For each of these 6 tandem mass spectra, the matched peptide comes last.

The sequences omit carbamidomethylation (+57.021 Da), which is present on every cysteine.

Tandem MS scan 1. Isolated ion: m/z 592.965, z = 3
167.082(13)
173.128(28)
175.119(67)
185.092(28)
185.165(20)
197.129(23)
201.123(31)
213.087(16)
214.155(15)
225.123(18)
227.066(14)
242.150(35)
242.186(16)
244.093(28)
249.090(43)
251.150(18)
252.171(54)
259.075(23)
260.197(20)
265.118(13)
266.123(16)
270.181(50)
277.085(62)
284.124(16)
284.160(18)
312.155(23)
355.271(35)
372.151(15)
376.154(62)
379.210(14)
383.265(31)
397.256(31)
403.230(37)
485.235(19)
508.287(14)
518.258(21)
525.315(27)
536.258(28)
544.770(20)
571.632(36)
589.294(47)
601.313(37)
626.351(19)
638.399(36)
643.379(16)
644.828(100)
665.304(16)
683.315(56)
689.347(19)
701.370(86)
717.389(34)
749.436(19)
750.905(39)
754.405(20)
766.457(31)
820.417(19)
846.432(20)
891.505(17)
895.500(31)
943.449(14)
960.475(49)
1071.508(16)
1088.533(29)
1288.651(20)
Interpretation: M[Oxidation]EVISLQNEKADLDR
Est. probability: 99%
Protein match: DNA repair protein RAD50 (RAD50, Q92878)
Precursor neutral mass: 1775.873 Da
Peak assignments: 175.119 = y1+, 403.230 = y3+, 518.258 = y4+, 589.294 = y5+, 717.389 = y6+, 846.432 = y7+, 960.475 = y8+, 1088.533 = y9+, 544.770 = y9++, 601.313 = y10++, 1288.651 = y11+, 644.828 = y11++, 701.370 = y12++, 750.905 = y13++, 277.085 = b2+, 376.154 = b3+, 689.347 = b6+, 943.449 = y8-NH3+, 1071.508 = y9-NH3+, 536.258 = y9-NH3++, 213.087 = b2-CH4SO+, 259.075 = b2-H2O+, 312.155 = b3-CH4SO+, 249.090 = a2+, 571.632 = p-CH4SO+++, 173.128 = int. IS-CO, 201.123 = int. IS, 214.155 = int. LQ-CO, 242.150 = int. LQ, 244.093 = int. NE, 372.151 = int. QNE, 485.235 = int. LQNE

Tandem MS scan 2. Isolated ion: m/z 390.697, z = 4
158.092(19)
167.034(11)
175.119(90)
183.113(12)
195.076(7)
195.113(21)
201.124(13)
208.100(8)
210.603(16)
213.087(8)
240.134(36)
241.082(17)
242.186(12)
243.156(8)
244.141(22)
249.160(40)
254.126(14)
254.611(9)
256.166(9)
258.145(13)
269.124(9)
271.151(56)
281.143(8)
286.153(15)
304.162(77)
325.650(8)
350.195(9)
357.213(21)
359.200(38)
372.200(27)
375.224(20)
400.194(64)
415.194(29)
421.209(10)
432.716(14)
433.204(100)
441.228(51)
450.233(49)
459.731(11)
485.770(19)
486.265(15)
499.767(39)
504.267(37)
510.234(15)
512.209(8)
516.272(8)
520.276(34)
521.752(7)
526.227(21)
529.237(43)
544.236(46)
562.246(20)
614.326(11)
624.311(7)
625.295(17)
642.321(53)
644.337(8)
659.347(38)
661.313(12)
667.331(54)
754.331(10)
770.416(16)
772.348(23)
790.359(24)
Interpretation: RNEELKEVEEER
Est. probability: 99%
Protein match: DNA repair protein RAD50 (RAD50, Q92878)
Precursor neutral mass: 1558.759 Da
Peak assignments: 175.119 = y1+, 304.162 = y2+, 433.204 = y3+, 562.246 = y4+, 661.313 = y5+, 790.359 = y6+, 459.731 = y7++, 516.272 = y8++, 271.151 = b2+, 400.194 = b3+, 529.237 = b4+, 642.321 = b5+, 770.416 = b6+, 450.233 = b7++, 499.767 = b8++, 158.092 = y1-NH3+, 286.153 = y2-H2O+, 415.194 = y3-H2O+, 208.100 = y3-H2O++, 544.236 = y4-H2O+, 772.348 = y6-H2O+, 254.126 = b2-NH3+, 512.209 = b4-NH3+, 624.311 = b5-H2O+, 625.295 = b5-NH3+, 441.228 = b7-H2O++, 243.156 = a2+, 372.200 = a3+, 614.326 = a5+, 240.134 = int. KE-H2O, 242.186 = int. LK, 258.145 = int. KE, 357.213 = int. KEV

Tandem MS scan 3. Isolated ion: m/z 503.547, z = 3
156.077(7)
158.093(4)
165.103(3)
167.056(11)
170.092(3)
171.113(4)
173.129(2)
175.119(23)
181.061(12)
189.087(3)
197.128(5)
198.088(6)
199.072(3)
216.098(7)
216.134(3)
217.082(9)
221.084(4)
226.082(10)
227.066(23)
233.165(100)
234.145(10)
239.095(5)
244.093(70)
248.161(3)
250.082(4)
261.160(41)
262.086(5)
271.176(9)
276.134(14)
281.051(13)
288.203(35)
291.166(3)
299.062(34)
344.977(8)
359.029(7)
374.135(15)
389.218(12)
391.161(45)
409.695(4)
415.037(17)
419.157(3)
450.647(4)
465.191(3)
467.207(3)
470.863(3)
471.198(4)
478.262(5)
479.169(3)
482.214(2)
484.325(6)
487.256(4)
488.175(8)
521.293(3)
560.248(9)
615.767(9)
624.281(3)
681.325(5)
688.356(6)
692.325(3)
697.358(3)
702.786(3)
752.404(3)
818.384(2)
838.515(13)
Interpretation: NM[Oxidation]QWDHCTSVSK
Est. probability: 90%
Protein match: Serine-protein kinase ATM (ATM, Q13315)
Precursor neutral mass: 1507.619 Da
Peak assignments: 234.145 = y2+, 521.293 = y5+, 681.325 = y6+, 818.384 = y7+, 409.695 = y7++, 467.207 = y8++, 560.248 = y9++, 624.281 = y10++, 262.086 = b2+, 216.134 = y2-H2O+, 615.767 = y10-NH3++, 198.088 = b2-CH4SO+, 482.214 = p-CH4SO+++

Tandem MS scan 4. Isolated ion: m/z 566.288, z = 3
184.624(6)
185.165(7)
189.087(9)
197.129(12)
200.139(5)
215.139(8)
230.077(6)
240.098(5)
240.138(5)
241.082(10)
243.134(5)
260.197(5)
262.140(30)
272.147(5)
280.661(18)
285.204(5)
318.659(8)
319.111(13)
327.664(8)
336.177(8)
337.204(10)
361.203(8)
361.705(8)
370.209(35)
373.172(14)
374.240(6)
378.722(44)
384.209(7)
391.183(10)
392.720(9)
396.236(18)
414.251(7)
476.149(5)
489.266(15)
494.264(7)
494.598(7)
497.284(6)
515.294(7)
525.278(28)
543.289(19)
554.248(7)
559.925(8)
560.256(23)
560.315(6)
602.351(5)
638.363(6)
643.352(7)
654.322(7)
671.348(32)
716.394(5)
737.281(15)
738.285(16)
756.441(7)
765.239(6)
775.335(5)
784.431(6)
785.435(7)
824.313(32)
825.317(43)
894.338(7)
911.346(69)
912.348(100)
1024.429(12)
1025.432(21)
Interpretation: SEHQKLEENIDNIK
Est. probability: 90%
Protein match: DNA repair protein RAD50 (RAD50, Q92878)
Precursor neutral mass: 1695.842 Da
Peak assignments: 260.197 = y2+, 374.240 = y3+, 489.266 = y4+, 602.351 = y5+, 716.394 = y6+, 494.264 = y12+++, 189.087 = a2+, 494.598 = y12+++ 13C

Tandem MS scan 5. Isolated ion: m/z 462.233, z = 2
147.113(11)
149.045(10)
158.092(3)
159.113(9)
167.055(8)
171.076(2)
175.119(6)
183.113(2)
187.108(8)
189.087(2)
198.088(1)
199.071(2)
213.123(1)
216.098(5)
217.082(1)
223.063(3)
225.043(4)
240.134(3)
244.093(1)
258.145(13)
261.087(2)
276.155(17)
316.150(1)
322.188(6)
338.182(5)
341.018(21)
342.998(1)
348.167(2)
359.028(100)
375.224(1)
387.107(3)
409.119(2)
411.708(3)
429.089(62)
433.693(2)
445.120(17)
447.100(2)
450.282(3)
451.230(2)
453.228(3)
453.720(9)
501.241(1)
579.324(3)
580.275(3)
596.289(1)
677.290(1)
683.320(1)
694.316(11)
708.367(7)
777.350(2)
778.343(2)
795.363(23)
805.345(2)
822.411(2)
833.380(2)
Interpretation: SQEEKFR
Est. probability: 90%
Protein match: Zinc finger protein 214 (ZNF214, Q9UL59)
Precursor neutral mass: 922.451 Da
Peak assignments: 175.119 = y1+, 322.188 = y2+, 450.282 = y3+, 579.324 = y4+, 708.367 = y5+, 216.098 = b2+, 158.092 = y1-NH3+, 198.088 = b2-H2O+, 199.071 = b2-NH3+, 453.228 = p-H2O++, 453.720 = p-NH3++

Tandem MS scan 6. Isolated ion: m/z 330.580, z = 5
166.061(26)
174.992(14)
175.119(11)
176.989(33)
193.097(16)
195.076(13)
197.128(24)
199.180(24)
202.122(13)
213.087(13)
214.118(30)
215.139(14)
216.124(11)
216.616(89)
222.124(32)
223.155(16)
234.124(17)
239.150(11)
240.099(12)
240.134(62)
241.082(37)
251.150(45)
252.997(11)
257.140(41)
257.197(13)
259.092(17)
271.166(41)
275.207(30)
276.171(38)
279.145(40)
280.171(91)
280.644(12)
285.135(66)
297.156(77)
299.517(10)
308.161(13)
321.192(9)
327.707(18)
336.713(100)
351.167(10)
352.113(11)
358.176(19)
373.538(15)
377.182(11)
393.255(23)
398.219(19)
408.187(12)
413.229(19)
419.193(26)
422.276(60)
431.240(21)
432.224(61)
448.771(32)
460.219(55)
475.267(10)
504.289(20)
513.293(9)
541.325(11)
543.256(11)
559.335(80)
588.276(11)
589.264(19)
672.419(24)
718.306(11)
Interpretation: QKGYEEEIIHFKK
Est. probability: 90%
Protein match: DNA repair protein RAD50 (RAD50, Q92878)
Precursor neutral mass: 1647.864 Da
Peak assignments: 275.207 = y2+, 422.276 = y3+, 559.335 = y4+, 280.171 = y4++, 672.419 = y5+, 336.713 = y5++, 393.255 = y6++, 257.197 = y2-H2O+, 541.325 = y4-H2O+, 448.771 = y7-H2O++, 513.293 = y8-H2O++, 239.150 = b2-H2O+, 240.134 = b2-NH3+, 297.156 = b3-NH3+, 460.219 = b4-NH3+, 588.276 = b5-H2O+, 589.264 = b5-NH3+, 718.306 = b6-NH3+, 398.219 = int. IHF, 413.229 = int. HFK

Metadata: Origin (species): Homo sapiens. The peptides result from digestion with trypsin. The measurements were made on Orbitrap Exploris 480. Fragment m/z values are singly charged equivalents where a charge could be assigned, and as recorded otherwise.